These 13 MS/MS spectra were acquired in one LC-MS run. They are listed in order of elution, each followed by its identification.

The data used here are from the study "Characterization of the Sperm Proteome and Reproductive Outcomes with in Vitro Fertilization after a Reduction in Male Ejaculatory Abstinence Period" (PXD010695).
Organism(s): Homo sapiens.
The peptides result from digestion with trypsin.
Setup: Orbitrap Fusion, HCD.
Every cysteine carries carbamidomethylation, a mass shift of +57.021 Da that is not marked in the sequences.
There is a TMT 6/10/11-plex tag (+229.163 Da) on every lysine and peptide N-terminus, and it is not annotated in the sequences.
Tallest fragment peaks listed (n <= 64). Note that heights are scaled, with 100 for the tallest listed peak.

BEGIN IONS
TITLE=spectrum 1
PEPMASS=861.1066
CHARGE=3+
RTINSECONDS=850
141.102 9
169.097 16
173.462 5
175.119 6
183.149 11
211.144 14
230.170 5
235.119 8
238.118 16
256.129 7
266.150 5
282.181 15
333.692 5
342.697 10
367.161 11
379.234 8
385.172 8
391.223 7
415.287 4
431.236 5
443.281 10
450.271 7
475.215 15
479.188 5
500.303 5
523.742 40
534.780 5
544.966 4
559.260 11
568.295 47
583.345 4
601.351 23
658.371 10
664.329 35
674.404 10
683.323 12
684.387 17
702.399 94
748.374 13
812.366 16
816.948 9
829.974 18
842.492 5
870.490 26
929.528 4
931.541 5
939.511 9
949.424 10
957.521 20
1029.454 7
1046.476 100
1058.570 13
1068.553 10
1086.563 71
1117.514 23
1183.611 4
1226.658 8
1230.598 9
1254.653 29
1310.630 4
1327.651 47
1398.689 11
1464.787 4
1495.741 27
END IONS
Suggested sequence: GGVGTTPASEPAPLAPHEDHQQR
Confidence: 0.99
PTMs: only the fixed ones
Calculated mass: 2580.2884 Da
Precursor error: +3.7 ppm
Protein match: Calmin (CLMN, Q96JQ2)
Position in protein: 803-825
Species: Homo sapiens
Residues the ladder does not order: G1-V3, P7-A8
Explained peaks:
141.10 → int. PA-CO
169.10 → int. PA
175.12 → y(1)+
183.15 → int. PL-CO
211.14 → int. PL
230.17 → cleaved tag
235.12 → int. PH
238.12 → int. PAS-H2O
256.13 → int. PAS
266.15 → int. PAP
282.18 → int. APL
379.23 → int. PAPL
385.17 → int. PASE
415.29 → a(3)+
431.24 → y(3)+
443.28 → b(3)+
450.27 → int. PAPLA
475.22 → y(7)++
479.19 → int. PHED
500.30 → b(4)+
523.74 → y(8)++
559.26 → y(9)++
568.30 → y(4)+
583.35 → b(5)-H2O+
601.35 → b(5)+
664.33 → y(11)++
674.40 → a(6)+
683.32 → y(5)+
684.39 → b(6)-H2O+
702.40 → b(6)+
748.37 → y(13)++
812.37 → y(6)+
842.49 → a(8)+
870.49 → b(8)+
929.53 → a(9)+
939.51 → b(9)-H2O+
949.42 → y(7)+
957.52 → b(9)+
1029.45 → y(8)-NH3+
1046.48 → y(8)+
1058.57 → a(10)+
1068.55 → b(10)-H2O+
1086.56 → b(10)+
1117.51 → y(9)+
1183.61 → b(11)+
1226.66 → a(12)+
1230.60 → y(10)+
1254.65 → b(12)+
1310.63 → y(11)-NH3+
1327.65 → y(11)+
1398.69 → y(12)+
1464.79 → b(14)+
1495.74 → y(13)+

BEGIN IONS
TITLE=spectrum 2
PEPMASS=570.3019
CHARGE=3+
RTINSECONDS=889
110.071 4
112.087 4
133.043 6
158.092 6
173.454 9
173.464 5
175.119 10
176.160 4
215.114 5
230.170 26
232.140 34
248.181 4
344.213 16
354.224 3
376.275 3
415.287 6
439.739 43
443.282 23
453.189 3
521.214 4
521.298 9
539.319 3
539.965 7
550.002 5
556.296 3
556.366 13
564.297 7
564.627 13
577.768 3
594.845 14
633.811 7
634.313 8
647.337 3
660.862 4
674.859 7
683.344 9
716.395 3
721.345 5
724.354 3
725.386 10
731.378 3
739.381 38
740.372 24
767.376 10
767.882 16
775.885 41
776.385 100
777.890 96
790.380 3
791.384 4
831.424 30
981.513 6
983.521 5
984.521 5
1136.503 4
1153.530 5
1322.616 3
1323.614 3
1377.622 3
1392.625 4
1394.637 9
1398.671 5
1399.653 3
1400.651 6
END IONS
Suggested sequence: NVICDKCEGR
Confidence: 0.99
PTMs: only the fixed ones
Calculated mass: 1707.8802 Da
Precursor error: +2.1 ppm
Protein match: DnaJ homolog subfamily A member 1 (DNAJA1, P31689)
Position in protein: 131-140
Species: Homo sapiens
Residues the ladder does not order: none
Explained peaks:
112.09 → immonium R-NH3
133.04 → immonium C(cam)
158.09 → y(1)-NH3+
175.12 → y(1)+
215.11 → y(2)-NH3+
230.17 → cleaved tag
232.14 → y(2)+
344.21 → b(1)+
415.29 → a(2)+
439.74 → y(5)++
443.28 → b(2)+
521.21 → y(4)+
556.37 → b(3)+
564.30 → prec-H2O+++
564.63 → prec-NH3+++
594.85 → b(6)++
633.81 → y(8)++
634.31 → y(8)++ iso1
647.34 → int. KCE
674.86 → b(7)++
683.34 → y(9)++
716.40 → b(4)+
739.38 → b(8)++
831.42 → b(5)+
1136.50 → y(7)-NH3+
1153.53 → y(7)+

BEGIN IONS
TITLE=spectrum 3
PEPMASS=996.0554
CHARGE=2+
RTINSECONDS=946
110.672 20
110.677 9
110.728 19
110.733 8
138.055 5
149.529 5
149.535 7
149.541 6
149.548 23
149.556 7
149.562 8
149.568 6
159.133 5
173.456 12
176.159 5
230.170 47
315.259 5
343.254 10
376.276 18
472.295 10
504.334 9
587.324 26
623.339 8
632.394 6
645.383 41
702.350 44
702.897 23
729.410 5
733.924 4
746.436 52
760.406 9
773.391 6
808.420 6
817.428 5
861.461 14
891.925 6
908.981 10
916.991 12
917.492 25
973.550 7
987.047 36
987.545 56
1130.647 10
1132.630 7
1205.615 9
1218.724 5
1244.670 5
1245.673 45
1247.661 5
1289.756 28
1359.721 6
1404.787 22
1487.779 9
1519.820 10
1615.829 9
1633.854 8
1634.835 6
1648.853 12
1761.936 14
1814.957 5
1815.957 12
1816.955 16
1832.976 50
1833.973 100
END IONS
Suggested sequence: LEDDAKDNQQK
Confidence: 0.99
PTMs: only the fixed ones
Calculated mass: 1990.0940 Da
Precursor error: +1.1 ppm
Protein match: Cytoplasmic dynein 1 heavy chain 1 (DYNC1H1, Q14204)
Position in protein: 3419-3429
Species: Homo sapiens
Residues the ladder does not order: none
Explained peaks:
230.17 → cleaved tag
315.26 → a(1)+
343.25 → b(1)+
376.28 → y(1)+
472.30 → b(2)+
504.33 → y(2)+
587.32 → b(3)+
623.34 → b(7)++
632.39 → y(3)+
645.38 → y(7)++
702.35 → b(4)+
702.90 → y(8)++
729.41 → y(4)-NH3+
746.44 → y(4)+
760.41 → y(9)++
773.39 → b(5)+
808.42 → b(10)++
861.46 → y(5)+
987.05 → prec-H2O++
987.55 → prec-NH3++
1130.65 → b(6)+
1218.72 → y(6)+
1245.67 → b(7)+
1289.76 → y(7)+
1359.72 → b(8)+
1404.79 → y(8)+
1487.78 → b(9)+
1519.82 → y(9)+
1615.83 → b(10)+
1648.85 → y(10)+

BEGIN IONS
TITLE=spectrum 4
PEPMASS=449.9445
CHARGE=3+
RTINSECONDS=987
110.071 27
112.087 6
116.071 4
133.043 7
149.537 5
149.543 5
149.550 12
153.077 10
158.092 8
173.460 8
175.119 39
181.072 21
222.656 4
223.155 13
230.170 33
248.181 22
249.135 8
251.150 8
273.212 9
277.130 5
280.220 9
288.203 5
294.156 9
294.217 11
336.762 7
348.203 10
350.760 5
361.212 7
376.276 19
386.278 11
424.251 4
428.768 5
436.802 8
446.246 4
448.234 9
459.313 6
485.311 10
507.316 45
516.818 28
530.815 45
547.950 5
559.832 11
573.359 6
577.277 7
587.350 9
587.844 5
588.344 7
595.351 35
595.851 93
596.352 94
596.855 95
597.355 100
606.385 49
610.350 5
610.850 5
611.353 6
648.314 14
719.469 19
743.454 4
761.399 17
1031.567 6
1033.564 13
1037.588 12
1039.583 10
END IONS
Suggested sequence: KLAECIR
Confidence: 0.99
PTMs: only the fixed ones
Calculated mass: 1346.8110 Da
Precursor error: +0.5 ppm
Protein match: Sorting and assembly machinery component 50 homolog (SAMM50, Q9Y512)
Position in protein: 417-423
Species: Homo sapiens
Residues the ladder does not order: none
Explained peaks:
112.09 → immonium R-NH3
133.04 → immonium C(cam)
158.09 → y(1)-NH3+
175.12 → y(1)+
230.17 → cleaved tag
288.20 → y(2)+
294.22 → b(1)++
350.76 → b(2)++
386.28 → b(3)++
448.23 → y(3)+
530.82 → b(5)++
577.28 → y(4)+
648.31 → y(5)+
761.40 → y(6)+

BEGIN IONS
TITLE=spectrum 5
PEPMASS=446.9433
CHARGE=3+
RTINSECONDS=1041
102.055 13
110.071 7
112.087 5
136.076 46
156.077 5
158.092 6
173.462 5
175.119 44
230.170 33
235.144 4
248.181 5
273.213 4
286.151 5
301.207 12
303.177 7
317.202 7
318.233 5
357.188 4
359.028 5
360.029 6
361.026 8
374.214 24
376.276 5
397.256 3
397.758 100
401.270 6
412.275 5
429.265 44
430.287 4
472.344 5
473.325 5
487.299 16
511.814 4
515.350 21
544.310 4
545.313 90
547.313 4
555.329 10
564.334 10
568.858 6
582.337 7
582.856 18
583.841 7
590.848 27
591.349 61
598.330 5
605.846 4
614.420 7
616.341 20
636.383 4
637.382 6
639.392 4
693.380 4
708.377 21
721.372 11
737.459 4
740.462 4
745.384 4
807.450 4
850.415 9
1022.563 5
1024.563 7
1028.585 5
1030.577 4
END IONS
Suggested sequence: SLDYVKR
Confidence: 0.99
PTMs: only the fixed ones
Calculated mass: 1337.8073 Da
Precursor error: +0.6 ppm
Protein match: LanC-like protein 2 (LANCL2, Q9NS86)
Position in protein: 129-135
Species: Homo sapiens
Residues the ladder does not order: none
Explained peaks:
112.09 → immonium R-NH3
136.08 → immonium Y
158.09 → y(1)-NH3+
175.12 → y(1)+
230.17 → cleaved tag
317.20 → b(1)+
397.76 → y(4)++
412.28 → b(2)-H2O+
430.29 → b(2)+
511.81 → y(6)++
515.35 → y(2)-NH3+
545.31 → b(3)+
582.86 → b(6)++
614.42 → y(3)-NH3+
708.38 → b(4)+
807.45 → b(5)+
Looks chimeric with: AQYEEIAQR/3 at m/z 446.24, with y(2)+ 303.18, y(3)+ 374.21, b(2)+ 429.27, y(4)+ 487.30, y(5)+ 616.34, b(4)+ 721.37, y(6)+ 745.38, b(5)+ 850.42

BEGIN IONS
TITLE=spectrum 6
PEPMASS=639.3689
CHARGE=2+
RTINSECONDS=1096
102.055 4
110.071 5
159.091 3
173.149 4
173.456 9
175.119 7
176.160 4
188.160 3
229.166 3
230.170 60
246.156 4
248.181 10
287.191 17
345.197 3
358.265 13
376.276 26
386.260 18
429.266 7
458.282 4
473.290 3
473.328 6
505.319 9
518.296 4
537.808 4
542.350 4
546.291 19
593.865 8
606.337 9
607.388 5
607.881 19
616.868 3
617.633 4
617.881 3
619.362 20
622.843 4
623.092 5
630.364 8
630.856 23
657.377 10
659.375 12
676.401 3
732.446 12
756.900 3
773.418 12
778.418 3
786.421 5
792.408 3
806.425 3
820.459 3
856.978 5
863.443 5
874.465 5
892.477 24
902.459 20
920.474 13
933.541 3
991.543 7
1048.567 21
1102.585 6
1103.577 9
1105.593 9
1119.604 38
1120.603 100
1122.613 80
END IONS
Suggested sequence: GVCLNEK
Confidence: 0.99
PTMs: only the fixed ones
Calculated mass: 1276.7215 Da
Precursor error: +1.4 ppm
Protein match: Insulin-like growth factor-binding protein 5 (IGFBP5, P24593)
Position in protein: 98-104
Species: Homo sapiens
Residues the ladder does not order: none
Explained peaks:
102.06 → immonium E
230.17 → cleaved tag
287.19 → b(1)+
358.27 → a(2)+
376.28 → y(1)+
386.26 → b(2)+
505.32 → y(2)+
518.30 → a(3)+
546.29 → b(3)+
619.36 → y(3)+
630.36 → prec-H2O++
630.86 → prec-NH3++
659.38 → b(4)+
732.45 → y(4)+
773.42 → b(5)+
874.47 → y(5)-H2O+
892.48 → y(5)+
902.46 → b(6)+
991.54 → y(6)+
Looks chimeric with: AAGIDEQENWHEGKENIR/4 at m/z 639.33, with y(1)+ 175.12, b(3)+ 429.27, b(4)+ 542.35, b(5)+ 657.38, b(6)+ 786.42

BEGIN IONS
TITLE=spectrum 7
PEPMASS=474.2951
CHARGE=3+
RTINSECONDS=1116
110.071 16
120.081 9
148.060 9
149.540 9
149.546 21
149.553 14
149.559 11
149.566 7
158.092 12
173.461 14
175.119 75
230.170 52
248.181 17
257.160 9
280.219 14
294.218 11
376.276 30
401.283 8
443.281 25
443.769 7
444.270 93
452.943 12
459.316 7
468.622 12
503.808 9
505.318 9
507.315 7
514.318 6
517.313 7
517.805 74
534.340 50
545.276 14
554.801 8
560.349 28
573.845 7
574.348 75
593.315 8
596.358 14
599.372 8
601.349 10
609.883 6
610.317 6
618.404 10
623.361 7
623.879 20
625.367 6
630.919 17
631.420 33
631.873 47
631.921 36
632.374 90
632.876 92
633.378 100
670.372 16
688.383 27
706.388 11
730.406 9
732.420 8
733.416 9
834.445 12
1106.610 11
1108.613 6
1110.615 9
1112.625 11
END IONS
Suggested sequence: KQGDFLVR
Confidence: 0.99
PTMs: only the fixed ones
Calculated mass: 1419.8604 Da
Precursor error: +2.2 ppm
Protein match: Tyrosine-protein kinase Fer (FER, P16591)
Position in protein: 476-483
Species: Homo sapiens
Residues the ladder does not order: G3-D4
Explained peaks:
120.08 → immonium F
158.09 → y(1)-NH3+
175.12 → y(1)+
230.17 → cleaved tag
257.16 → y(2)-NH3+
294.22 → b(1)++
444.27 → b(4)++
468.62 → prec-NH3+++
517.31 → y(4)-NH3+
517.81 → b(5)++
534.34 → y(4)+
574.35 → b(6)++
623.88 → b(7)++
688.38 → y(6)-H2O+
706.39 → y(6)+
834.45 → y(7)+

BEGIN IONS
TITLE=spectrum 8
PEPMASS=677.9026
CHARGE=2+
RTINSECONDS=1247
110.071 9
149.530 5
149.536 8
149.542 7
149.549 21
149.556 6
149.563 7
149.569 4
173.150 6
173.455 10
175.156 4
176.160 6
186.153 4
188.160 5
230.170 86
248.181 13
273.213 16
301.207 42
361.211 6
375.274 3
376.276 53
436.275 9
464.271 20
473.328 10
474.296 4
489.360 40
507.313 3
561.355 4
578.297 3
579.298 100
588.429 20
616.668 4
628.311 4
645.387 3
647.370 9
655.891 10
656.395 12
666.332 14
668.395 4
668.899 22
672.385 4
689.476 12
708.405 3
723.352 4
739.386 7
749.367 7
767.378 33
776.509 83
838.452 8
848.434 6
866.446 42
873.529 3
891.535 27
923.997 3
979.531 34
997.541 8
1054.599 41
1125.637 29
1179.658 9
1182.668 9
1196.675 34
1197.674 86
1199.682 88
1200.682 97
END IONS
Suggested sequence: AYDSTVLK
Confidence: 0.99
PTMs: only the fixed ones
Calculated mass: 1353.7910 Da
Precursor error: -0.2 ppm
Protein match: Sperm-associated microtubule inner protein 4 (SPMIP4, Q8N865)
Position in protein: 189-196
Species: Homo sapiens
Residues the ladder does not order: none
Explained peaks:
230.17 → cleaved tag
273.21 → a(1)+
301.21 → b(1)+
376.28 → y(1)+
436.28 → a(2)+
464.27 → b(2)+
489.36 → y(2)+
579.30 → b(3)+
588.43 → y(3)+
666.33 → b(4)+
668.90 → prec-H2O++
689.48 → y(4)+
739.39 → a(5)+
749.37 → b(5)-H2O+
767.38 → b(5)+
776.51 → y(5)+
838.45 → a(6)+
848.43 → b(6)-H2O+
866.45 → b(6)+
873.53 → y(6)-H2O+
891.54 → y(6)+
979.53 → b(7)+
1054.60 → y(7)+

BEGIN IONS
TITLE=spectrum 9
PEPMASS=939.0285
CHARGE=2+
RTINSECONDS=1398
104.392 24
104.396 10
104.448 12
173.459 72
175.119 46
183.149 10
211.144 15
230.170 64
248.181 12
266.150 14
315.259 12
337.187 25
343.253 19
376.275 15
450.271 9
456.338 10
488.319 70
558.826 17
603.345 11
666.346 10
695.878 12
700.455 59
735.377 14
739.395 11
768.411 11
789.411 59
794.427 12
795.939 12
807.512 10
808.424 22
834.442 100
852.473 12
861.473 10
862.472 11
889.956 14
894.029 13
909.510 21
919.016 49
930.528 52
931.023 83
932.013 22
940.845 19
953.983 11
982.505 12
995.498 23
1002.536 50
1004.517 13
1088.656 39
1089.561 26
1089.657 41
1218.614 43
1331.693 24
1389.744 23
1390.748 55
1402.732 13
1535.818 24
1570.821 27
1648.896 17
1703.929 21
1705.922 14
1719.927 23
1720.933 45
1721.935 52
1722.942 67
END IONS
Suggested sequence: LLCKDGEDSIIR
Confidence: 0.99
PTMs: only the fixed ones
Calculated mass: 1876.0494 Da
Precursor error: -3.7 ppm
Protein match: Isoform 2 of Beta-defensin 119 (DEFB119, Q8N690-2)
Position in protein: 31-42
Species: Homo sapiens
Residues the ladder does not order: C3-D5, G6-E7, S9-I11
Explained peaks:
175.12 → y(1)+
230.17 → cleaved tag
315.26 → a(1)+
343.25 → b(1)+
456.34 → b(2)+
488.32 → y(4)+
603.35 → y(5)+
789.41 → y(7)+
1088.66 → b(5)+
1089.66 → b(5)+ iso1
1389.74 → b(8)+

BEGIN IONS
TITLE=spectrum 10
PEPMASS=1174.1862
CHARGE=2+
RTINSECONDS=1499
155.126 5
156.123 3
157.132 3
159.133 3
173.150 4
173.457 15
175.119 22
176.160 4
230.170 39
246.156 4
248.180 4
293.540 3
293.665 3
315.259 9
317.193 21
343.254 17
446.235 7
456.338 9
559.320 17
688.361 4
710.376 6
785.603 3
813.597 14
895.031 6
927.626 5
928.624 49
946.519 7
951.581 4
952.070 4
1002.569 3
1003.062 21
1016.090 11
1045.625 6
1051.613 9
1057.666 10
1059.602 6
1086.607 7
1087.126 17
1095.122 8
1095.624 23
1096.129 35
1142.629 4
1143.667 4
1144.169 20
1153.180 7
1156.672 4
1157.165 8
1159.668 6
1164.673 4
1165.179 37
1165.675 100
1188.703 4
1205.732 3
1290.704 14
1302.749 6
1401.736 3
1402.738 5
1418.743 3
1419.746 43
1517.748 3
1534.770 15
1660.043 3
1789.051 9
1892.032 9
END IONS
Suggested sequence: ILKDEMNKEIEAAR
Confidence: 0.99
PTMs: only the fixed ones
Calculated mass: 2346.3550 Da
Precursor error: +1.2 ppm
Protein match: Outer dense fiber protein 2 (ODF2, Q5BJF6)
Position in protein: 573-586
Species: Homo sapiens
Residues the ladder does not order: none
Explained peaks:
175.12 → y(1)+
230.17 → cleaved tag
246.16 → y(2)+
315.26 → a(1)+
317.19 → y(3)+
343.25 → b(1)+
446.24 → y(4)+
456.34 → b(2)+
559.32 → y(5)+
688.36 → y(6)+
710.38 → y(10)++
785.60 → a(3)+
813.60 → b(3)+
895.03 → b(9)++
928.62 → b(4)+
946.52 → y(12)++
1003.06 → y(13)++
1016.09 → b(11)++
1045.63 → y(7)+
1051.61 → b(12)++
1057.67 → b(5)+
1087.13 → b(13)++
1142.63 → y(8)-NH3+
1159.67 → y(8)+
1165.18 → prec-H2O++
1165.68 → prec-NH3++
1188.70 → b(6)+
1290.70 → y(9)+
1302.75 → b(7)+
1401.74 → y(10)-H2O+
1402.74 → y(10)-H2O+ iso1
1419.75 → y(10)+
1517.75 → y(11)-NH3+
1534.77 → y(11)+
1789.05 → b(9)+
1892.03 → y(12)+

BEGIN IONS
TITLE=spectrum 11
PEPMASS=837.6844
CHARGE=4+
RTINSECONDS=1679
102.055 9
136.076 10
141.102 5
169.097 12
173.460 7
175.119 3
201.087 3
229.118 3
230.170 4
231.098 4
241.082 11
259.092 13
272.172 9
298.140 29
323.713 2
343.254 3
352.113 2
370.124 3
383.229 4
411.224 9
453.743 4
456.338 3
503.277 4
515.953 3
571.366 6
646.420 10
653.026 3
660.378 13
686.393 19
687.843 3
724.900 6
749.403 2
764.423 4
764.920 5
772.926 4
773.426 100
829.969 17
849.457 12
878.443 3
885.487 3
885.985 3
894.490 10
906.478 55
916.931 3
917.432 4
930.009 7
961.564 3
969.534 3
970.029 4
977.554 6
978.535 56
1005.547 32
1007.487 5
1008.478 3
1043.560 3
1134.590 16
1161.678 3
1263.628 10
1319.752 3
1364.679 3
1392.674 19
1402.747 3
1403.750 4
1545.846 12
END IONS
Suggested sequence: LIDDYGVEEEPAELPEGTSLTVDNKR
Confidence: 0.99
PTMs: only the fixed ones
Calculated mass: 3346.7186 Da
Precursor error: -3.0 ppm
Protein match: Transcriptional activator protein Pur-alpha (PURA, Q00577)
Position in protein: 205-230
Species: Homo sapiens
Residues the ladder does not order: G17-T18, S19-L20, T21-D23, N24-K25
Explained peaks:
102.06 → immonium E
136.08 → immonium Y
141.10 → int. PA-CO
169.10 → int. PA
175.12 → y(1)+
201.09 → int. AE
229.12 → int. ID
230.17 → cleaved tag
231.10 → int. EE-CO
241.08 → int. EE-H2O
259.09 → int. EE
298.14 → int. EPA
323.71 → y(3)++
343.25 → b(1)+
411.22 → int. PAEL
456.34 → b(2)+
515.95 → y(12)+++
571.37 → b(3)+
646.42 → y(3)+
660.38 → y(10)++
686.39 → b(4)+
724.90 → y(11)++
764.42 → y(12)-H2O++
764.92 → y(12)-NH3++
773.43 → y(12)++
829.97 → y(13)++
849.46 → b(5)+
885.49 → y(14)-H2O++
885.99 → y(14)-H2O++ iso1
894.49 → y(14)++
906.48 → b(6)+
930.01 → y(15)++
961.56 → y(6)+
969.53 → y(16)-H2O++
970.03 → y(16)-NH3++
977.55 → a(7)+
978.54 → y(16)++
1005.55 → b(7)+
1134.59 → b(8)+
1161.68 → y(8)+
1263.63 → b(9)+
1319.75 → y(10)+
1364.68 → a(10)+
1392.67 → b(10)+
1545.85 → y(12)+

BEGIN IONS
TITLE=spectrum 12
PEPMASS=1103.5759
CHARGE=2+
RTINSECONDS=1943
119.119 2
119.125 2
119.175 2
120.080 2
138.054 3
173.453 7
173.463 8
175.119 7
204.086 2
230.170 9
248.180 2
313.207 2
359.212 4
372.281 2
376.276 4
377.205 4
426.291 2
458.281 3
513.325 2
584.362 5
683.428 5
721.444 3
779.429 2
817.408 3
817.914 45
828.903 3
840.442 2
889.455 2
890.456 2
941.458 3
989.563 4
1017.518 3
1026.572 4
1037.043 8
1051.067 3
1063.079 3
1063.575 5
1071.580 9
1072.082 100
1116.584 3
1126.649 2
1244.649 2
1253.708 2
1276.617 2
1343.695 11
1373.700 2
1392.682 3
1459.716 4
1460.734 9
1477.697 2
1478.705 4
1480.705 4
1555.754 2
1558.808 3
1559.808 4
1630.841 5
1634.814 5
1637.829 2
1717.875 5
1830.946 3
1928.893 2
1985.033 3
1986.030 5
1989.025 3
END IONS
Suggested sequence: M[Oxidation]LSAVSQQVQCIQEALR
Confidence: 0.90
PTMs: oxidation on M1
Calculated mass: 2205.1449 Da
Precursor error: -3.5 ppm
Protein match: Cytoplasmic dynein 1 heavy chain 1 (DYNC1H1, Q14204)
Position in protein: 1967-1983
Species: Homo sapiens
Residues the ladder does not order: L2-A4, S6-Q7, C11-L16
Explained peaks:
175.12 → y(1)+
230.17 → cleaved tag
377.21 → b(1)+
426.29 → b(2)-CH4SO+
513.33 → b(3)-CH4SO+
584.36 → b(4)-CH4SO+
683.43 → b(5)-CH4SO+
889.46 → y(7)+
890.46 → y(7)+ iso1
1017.52 → y(8)+
1026.57 → b(8)-CH4SO+
1071.58 → prec-CH4SO++
1116.58 → y(9)+
1244.65 → y(10)+
1253.71 → b(10)-CH4SO+
1459.72 → y(12)+
1558.81 → y(13)+
1559.81 → y(13)+ iso1

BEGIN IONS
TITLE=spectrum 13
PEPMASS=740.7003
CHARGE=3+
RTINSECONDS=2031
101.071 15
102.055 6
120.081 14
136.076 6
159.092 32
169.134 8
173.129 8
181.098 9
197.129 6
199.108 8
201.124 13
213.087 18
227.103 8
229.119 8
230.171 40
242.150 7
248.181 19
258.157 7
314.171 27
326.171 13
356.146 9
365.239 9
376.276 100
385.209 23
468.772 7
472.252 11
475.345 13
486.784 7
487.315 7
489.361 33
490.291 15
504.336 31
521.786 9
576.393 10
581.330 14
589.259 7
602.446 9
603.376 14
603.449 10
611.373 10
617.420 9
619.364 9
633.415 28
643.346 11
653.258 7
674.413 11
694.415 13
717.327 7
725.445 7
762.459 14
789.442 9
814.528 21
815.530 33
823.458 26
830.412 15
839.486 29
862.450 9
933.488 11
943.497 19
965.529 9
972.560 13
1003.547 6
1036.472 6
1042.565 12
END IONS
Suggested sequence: GFFIEPTVFSNVTDDM[Oxidation]R
Confidence: 0.90
PTMs: oxidation on M16
Calculated mass: 2219.0772 Da
Precursor error: +0.9 ppm
Protein match: Retinal dehydrogenase 2 (ALDH1A2, O94788)
Position in protein: 396-412
Species: Homo sapiens
Residues the ladder does not order: G1-F3, P6-V12, T13-R17
Explained peaks:
102.06 → immonium E
120.08 → immonium F
230.17 → cleaved tag
258.16 → y(2)-CH4SO+
581.33 → b(3)+
589.26 → y(5)-CH4SO+
653.26 → y(5)+
694.42 → b(4)+
823.46 → b(5)+
1003.55 → b(7)-H2O+
1036.47 → y(9)-CH4SO+